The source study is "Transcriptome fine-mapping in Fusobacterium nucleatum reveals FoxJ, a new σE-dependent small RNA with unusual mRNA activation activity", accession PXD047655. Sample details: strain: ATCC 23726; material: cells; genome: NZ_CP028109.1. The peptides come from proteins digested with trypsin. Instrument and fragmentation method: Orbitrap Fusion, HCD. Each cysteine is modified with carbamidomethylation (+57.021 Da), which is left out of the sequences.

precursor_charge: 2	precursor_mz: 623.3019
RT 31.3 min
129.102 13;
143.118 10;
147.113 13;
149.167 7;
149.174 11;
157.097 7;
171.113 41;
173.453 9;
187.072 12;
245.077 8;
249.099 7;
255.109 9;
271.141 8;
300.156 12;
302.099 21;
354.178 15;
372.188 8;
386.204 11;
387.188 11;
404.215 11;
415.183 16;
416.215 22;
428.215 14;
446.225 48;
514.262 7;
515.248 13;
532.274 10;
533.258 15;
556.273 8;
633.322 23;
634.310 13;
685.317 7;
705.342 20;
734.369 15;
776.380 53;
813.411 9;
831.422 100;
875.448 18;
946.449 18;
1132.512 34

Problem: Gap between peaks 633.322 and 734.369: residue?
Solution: Gap 101.047: threonine (T), residue mass 101.048.

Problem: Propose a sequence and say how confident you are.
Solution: IGEDPTTQQEK
Probability correct: 99%

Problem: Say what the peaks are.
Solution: y1-H2O = 129.102 | a2 = 143.118 | y1 = 147.113 | b2 = 171.113 | internal GE = 187.072 | internal ED = 245.077 | b3 = 300.156 | internal GED = 302.099 | y3-H2O = 386.204 | y3-NH3 = 387.188 | y3 = 404.215 | b4 = 415.183 | y7++ = 416.215 | internal PTTQ = 428.215 | y4-H2O = 514.262 | y4-NH3 = 515.248 | y4 = 532.274 | internal PTTQQ = 556.273 | y5 = 633.322 | internal PTTQQE = 685.317 | y6 = 734.369 | y7-H2O = 813.411 | y7 = 831.422 | y8 = 946.449 | y10 = 1132.512

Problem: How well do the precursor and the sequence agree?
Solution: By calculation the m/z is 623.3015, which means an error of +0.6 ppm.

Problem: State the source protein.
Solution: Elongation factor G (HMPREF3221_00099, A0A133PEA7), residues 286 to 296; the same sequence is also encoded elsewhere (other genes: 1).

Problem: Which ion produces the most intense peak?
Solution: m/z 831.422: y7, the last 7 residues (PTTQQEK), charge 1+.